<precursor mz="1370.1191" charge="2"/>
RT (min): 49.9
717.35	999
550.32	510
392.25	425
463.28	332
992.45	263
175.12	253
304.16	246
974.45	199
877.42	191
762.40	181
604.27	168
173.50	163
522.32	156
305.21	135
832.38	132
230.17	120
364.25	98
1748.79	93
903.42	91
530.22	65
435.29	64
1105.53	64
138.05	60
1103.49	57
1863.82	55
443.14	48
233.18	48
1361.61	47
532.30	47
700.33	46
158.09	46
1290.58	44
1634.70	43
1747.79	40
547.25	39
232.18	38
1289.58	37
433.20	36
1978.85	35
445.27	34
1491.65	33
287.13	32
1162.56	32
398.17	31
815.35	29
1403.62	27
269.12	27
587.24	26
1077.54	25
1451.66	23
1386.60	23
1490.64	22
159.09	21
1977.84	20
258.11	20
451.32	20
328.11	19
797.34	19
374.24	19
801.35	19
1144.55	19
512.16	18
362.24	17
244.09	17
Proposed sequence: [+304.2071]-SASPDDDLGSSNWEAADLGNEER, probability 0.99
Formula: C106[13C]7H172N30[15N]2O47
Intensity explained: 88%
Bonds covered: 21 of 22
Observed mass: 2738.224 Da
Stretches of unproven order: P4-D5
Marked peaks:
717.35 → y6+
550.32 → b3+
392.25 → b1+
463.28 → b2+
992.45 → b7+
175.12 → y1+
304.16 → y2+
974.45 → y9+
877.42 → b6+
762.40 → b5+
604.27 → y5+
522.32 → a3+
305.21 → tag ion
832.38 → y7+
364.25 → a1+
903.42 → y8+
530.22 → y4-NH3+
435.29 → a2+
1105.53 → b8+
1103.49 → y10+
443.14 → int PDDD
1361.61 → precursor-NH3++
532.30 → b3-H2O+
700.33 → y6-NH3+
158.09 → y1-NH3+
1290.58 → y11+ isotope
1634.70 → y15+
1747.79 → y16+
547.25 → y4+
1289.58 → y11+
433.20 → y3+
1978.85 → y18+ isotope
445.27 → b2-H2O+
1491.65 → y13+ isotope
287.13 → y2-NH3+
1162.56 → b9+
815.35 → y7-NH3+
1403.62 → y12+
587.24 → y5-NH3+
1077.54 → a8+
1386.60 → y12-NH3+
1490.64 → y13+
159.09 → imm(W)
1977.84 → y18+
258.11 → int AAD
328.11 → int PDD
1144.55 → b9-H2O+
244.09 → int NE

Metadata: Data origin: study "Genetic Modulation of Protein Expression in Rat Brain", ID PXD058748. Origin (species): Rattus norvegicus. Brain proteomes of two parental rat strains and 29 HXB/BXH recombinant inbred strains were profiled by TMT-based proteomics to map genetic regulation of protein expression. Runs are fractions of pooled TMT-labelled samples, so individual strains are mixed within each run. The sample: material: whole brain. For digestion, trypsin was used. MS instrument: Orbitrap Fusion | fragmentation: HCD.